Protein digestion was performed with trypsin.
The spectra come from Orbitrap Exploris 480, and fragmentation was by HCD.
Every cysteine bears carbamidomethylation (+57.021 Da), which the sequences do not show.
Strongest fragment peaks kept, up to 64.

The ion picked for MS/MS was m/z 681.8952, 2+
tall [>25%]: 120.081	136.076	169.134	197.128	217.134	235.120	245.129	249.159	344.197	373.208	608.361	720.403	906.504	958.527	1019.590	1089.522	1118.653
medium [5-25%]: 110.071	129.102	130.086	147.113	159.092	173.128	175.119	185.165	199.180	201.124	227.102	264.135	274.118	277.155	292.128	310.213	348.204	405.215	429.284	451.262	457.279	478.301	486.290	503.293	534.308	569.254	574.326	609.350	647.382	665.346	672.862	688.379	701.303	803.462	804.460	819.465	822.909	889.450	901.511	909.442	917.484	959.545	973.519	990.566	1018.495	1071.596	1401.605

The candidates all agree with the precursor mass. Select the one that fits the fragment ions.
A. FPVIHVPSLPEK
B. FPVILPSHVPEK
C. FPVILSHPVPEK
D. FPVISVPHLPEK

It is D, FPVISVPHLPEK.

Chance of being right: 99%
Labelled peaks: {"y6": 720.40, "y9": 1019.59, "y8": 906.50, "b2": 245.13, "y3": 373.21, "imm. F": 120.08, "b3": 344.20, "a2": 217.13, "internal PV": 197.13, "y10": 1118.65, "internal PV-CO": 169.13, "y11++": 608.36, "internal PH": 235.12, "y1": 147.11, "internal IS-CO": 173.13, "y1-H2O": 129.10, "internal PHL": 348.20, "internal PVI": 310.21, "b4": 457.28, "imm. H": 110.07, "b9": 990.57, "y4": 486.29, "internal PE": 227.10, "y7": 819.47, "a4": 429.28, "internal IS": 201.12, "y1-NH3": 130.09}